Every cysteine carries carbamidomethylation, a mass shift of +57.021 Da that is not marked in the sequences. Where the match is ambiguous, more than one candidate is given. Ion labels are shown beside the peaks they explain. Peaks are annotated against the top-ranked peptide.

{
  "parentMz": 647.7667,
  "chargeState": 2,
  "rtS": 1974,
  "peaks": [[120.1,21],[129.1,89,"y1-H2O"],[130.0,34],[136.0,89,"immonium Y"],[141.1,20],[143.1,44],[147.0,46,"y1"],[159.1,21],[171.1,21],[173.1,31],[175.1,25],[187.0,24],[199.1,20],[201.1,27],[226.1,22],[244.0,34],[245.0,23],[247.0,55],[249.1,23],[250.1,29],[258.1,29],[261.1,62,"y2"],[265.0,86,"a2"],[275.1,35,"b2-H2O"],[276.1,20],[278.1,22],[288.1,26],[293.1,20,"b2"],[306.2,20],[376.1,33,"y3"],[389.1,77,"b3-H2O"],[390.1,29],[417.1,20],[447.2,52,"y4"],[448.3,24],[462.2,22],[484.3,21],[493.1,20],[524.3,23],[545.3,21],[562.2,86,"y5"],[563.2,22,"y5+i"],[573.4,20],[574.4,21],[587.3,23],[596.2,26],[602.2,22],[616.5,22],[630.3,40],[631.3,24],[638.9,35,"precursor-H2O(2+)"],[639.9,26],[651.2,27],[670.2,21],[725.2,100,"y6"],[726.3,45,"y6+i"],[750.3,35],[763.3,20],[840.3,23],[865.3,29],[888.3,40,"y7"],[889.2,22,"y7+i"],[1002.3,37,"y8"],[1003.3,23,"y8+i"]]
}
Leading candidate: EYNYYDADNK
ID confidence: near certain
Calculated mass: 1293.5150 Da | Precursor mass error: +3.0 ppm | Share of listed intensity explained: 47% | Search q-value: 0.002 | Neutral mass: 1293.519 Da | Order not fixed by the main ion series: E1-Y2

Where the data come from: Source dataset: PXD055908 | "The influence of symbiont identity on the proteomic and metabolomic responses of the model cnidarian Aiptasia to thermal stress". Organism: Exaiptasia diaphana. Recorded for this sample: material: host tissue fraction (symbionts removed). The proteins had been digested by trypsin. Spectra were acquired by HCD fragmentation; the instrument was Orbitrap Fusion Lumos. Low-resolution MS/MS; allow 0.5 m/z on fragment masses.